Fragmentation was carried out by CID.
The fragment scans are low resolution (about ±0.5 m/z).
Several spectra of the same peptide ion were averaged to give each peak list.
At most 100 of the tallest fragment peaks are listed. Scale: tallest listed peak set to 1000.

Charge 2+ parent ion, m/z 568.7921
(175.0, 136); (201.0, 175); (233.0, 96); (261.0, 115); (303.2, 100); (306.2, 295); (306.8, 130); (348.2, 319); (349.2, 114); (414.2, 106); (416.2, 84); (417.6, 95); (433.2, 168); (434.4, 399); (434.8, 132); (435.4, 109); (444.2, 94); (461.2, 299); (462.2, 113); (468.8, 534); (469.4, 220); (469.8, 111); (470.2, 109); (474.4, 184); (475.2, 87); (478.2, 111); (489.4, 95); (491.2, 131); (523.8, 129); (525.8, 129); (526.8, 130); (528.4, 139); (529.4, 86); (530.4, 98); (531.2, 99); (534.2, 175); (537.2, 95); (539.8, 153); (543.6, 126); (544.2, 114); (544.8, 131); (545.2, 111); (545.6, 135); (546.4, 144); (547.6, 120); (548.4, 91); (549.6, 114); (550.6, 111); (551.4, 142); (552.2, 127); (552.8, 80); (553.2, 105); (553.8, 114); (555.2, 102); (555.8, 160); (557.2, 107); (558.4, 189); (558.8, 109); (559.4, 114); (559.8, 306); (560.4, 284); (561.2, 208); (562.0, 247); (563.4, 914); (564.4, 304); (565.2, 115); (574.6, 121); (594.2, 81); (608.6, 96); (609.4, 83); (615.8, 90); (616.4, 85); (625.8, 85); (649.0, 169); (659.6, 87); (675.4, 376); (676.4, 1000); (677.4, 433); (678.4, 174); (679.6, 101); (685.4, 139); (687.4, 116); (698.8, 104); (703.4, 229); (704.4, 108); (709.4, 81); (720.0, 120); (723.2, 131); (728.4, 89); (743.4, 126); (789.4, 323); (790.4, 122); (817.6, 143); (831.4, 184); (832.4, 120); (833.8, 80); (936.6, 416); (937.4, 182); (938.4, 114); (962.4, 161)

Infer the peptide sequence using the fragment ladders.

Precursor: m/z 568.7921; charge: 2+; neutral mass: 1135.570 Da.

Series: y; read from: C-terminus; start: water plus a proton (19.018):
y1 175.0: +156.0 = R
y2 306.2: +131.2 = M
y3 434.4: +128.2 = K/Q
y4 563.4: +129.0 = E
y5 676.4: +113.0 = L/I
y6 789.4: +113.0 = L/I
y7 936.6: +147.2 = F
Gap from the last y ion to MH+: 200.0 = tentatively A + E, or C + P, or L/I + S, or T + V, order unknown

In the b series, reading runs from the N-terminus and begins at a proton (1.007):
b2 201.0: +200.0 = tentatively A + E, or C + P, or L/I + S, or T + V, order unknown
b3 348.2: +147.2 = F
b4 461.2: +113.0 = L/I
b6 703.4: +242.2 = tentatively E + L/I, or K/Q + N, order unknown
b7 831.4: +128.0 = K/Q
b8 962.4: +131.0 = M
Subtract the last b ion from the whole peptide (MH+, less water): 156.2 = R

That gives {200.0}FLLE(K/Q)MR; these steps do not settle the rest. Each L may be isoleucine.

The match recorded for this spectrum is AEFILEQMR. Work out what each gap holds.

AE weighs 200.080, for the gap of 200.0.
Calculated mass 1135.570 Da; observed 1135.570 Da.

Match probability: 99%
Fragment assignments: y1 at 175.0 | y2 at 306.2 | y3 at 434.4 | y4 at 563.4 | y5 at 676.4 | y6 at 789.4 | y7 at 936.6 | y7^2 at 468.8 | b2 at 201.0 | b3 at 348.2 | b4 at 461.2 | b6 at 703.4 | b7 at 831.4 | b8 at 962.4 | y3-H2O at 416.2 | b6-H2O at 685.4 | precursor-H2O^2 at 559.8 | b4 M+1 at 462.2 | y4 M+1 at 564.4 | y5 M+1 at 677.4 | b6 M+1 at 704.4 | y6 M+1 at 790.4 | b7 M+1 at 832.4 | y7 M+1 at 937.4